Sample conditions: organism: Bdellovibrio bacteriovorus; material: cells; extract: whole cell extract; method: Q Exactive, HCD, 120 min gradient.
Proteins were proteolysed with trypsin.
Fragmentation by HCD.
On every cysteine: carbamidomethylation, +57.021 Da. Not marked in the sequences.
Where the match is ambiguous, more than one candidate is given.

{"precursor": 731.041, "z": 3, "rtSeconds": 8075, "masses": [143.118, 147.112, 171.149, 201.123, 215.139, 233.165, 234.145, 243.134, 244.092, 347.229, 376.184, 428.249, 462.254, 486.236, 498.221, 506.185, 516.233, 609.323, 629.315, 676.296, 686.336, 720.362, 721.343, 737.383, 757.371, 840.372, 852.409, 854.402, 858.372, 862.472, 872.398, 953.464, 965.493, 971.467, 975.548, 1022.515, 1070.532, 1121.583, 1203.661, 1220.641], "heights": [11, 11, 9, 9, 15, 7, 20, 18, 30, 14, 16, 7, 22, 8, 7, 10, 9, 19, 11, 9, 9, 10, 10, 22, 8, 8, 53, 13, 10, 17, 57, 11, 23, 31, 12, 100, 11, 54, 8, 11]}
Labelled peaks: 147.112 y1+, 234.145 y2+, 347.229 y3+, 462.254 y4+, 609.323 y5+, 737.383 y6+, 852.409 y7+, 965.493 y8+, 1022.515 y9+, 1121.583 y10+, 1220.641 y11+, 243.134 b2+, 516.233 b5+, 629.315 b6+, 686.336 b7+, 757.371 b8+, 872.398 b9+, 971.467 b10+, 1070.532 b11+, 720.362 y6-NH3+, 498.221 b5-H2O+, 953.464 b10-H2O+, 215.139 a2+, 201.123 internal-SL, 244.092 internal-DQ, 376.184 internal-FDL, 506.185 internal-DQFD
Sequences that fit:
1. IEGESLGADVVVGLDQFDLSK [70%]
2. IEGESLGADVVVGLDQFDISK [25%]